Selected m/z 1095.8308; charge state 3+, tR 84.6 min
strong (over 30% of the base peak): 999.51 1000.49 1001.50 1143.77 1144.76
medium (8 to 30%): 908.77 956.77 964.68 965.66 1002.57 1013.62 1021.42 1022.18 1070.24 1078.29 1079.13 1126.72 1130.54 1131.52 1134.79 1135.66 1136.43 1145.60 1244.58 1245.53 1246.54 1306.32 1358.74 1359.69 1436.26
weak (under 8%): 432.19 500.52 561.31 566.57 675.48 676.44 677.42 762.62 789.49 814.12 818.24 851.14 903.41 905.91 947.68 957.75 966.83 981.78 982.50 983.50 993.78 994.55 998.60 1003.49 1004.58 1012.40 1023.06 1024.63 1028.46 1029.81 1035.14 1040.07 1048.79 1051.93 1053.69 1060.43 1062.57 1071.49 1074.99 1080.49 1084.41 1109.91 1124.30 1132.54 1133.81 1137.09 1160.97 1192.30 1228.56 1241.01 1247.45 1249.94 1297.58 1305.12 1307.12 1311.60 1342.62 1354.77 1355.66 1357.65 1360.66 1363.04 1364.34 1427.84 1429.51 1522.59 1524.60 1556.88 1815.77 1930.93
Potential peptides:
- ADNNFN[+0.9840]KEQQNAFYEILNMPNLN[+0.9840]EEQR (0.25)
- ADNNFN[+0.9840]KEQQNAFYEILNMPN[+0.9840]LNEEQR (0.20)
- ADN[+0.9840]NFNKEQQNAFYEILNMPNLN[+0.9840]EEQR (0.10)
- ADNN[+0.9840]FNKEQQNAFYEILNMPNLN[+0.9840]EEQR (0.10)
Annotated peaks (top candidate): y3 at 432.19, y4 at 561.31, y5 at 676.44, y6 at 789.49, y7 at 903.41, y22(3+) at 908.77, b16(2+) at 964.68, y8 at 1000.49, y8 13C at 1001.50, b17(2+) at 1021.42, y17(2+) at 1048.79, b9 at 1062.57, b18(2+) at 1078.29, y9 at 1131.52, y9 13C at 1132.54, b19-18(2+) at 1134.79, b19(2+) at 1143.77, y10-17 at 1228.56, y10 at 1245.53, y10 13C at 1246.54, y21(2+) at 1305.12, b12-18 at 1357.65, y11 at 1358.74, y23(2+) at 1436.26, b13 at 1522.59

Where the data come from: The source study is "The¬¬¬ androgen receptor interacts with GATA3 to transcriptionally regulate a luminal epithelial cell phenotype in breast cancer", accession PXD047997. Organism of origin: Homo sapiens. The proteins had been digested by trypsin. Instrument: LTQ Orbitrap Velos (fragmentation by CID). Expect fragment mass errors of up to 0.5 m/z.